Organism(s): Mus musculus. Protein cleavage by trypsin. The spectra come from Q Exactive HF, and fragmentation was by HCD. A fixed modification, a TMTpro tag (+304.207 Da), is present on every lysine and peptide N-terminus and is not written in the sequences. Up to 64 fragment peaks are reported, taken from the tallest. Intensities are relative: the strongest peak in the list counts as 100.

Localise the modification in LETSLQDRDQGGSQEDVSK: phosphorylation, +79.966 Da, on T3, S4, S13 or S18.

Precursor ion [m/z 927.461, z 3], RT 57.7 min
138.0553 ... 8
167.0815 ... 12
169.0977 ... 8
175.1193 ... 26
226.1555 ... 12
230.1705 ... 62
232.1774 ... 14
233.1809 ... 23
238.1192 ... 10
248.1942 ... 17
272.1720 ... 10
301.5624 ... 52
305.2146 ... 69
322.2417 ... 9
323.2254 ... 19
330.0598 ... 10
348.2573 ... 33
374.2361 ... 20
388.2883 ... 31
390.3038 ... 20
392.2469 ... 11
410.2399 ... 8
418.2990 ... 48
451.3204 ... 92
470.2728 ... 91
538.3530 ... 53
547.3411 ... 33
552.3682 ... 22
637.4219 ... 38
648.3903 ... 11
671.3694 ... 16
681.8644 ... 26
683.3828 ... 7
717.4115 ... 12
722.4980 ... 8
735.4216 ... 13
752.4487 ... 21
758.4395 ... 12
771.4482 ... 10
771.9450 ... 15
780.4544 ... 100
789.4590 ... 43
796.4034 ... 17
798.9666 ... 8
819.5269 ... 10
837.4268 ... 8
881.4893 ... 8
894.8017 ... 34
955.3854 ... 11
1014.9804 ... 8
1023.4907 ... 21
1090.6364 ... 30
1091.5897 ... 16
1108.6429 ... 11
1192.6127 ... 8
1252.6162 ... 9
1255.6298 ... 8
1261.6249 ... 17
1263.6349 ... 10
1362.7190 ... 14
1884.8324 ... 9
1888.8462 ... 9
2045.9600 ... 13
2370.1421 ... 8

Localization to S13 is in line with y2 at 538.3530, y3 at 637.4219 and y4 at 752.4487; localization to S18 is not. Checked against b9 2+ at 681.8644, b7 at 1091.5897 and b9 at 1362.7190: S13 fits, no fit for S4. Checked against b9 2+ at 681.8644, b7 at 1091.5897 and b9 at 1362.7190: S13 fits, no fit for T3. With the modification at S13, the peptide reads LETSLQDRDQGGS(ph)QEDVSK.

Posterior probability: 0.99
Annotated peaks: 305.2146 tag ion; 390.3038 a1; 418.2990 b1; 451.3204 y1; 538.3530 y2; 547.3411 b2; 637.4219 y3; 648.3903 b3; 681.8644 b9 2+; 717.4115 b4-H2O; 735.4216 b4; 752.4487 y4; 796.4034 y12-H3PO4 2+; 837.4268 b13-H3PO4 2+; 881.4893 y5; 894.8017 parent-H3PO4 3+; 1091.5897 b7; 1192.6127 y9-H3PO4; 1362.7190 b9; 2045.9600 y15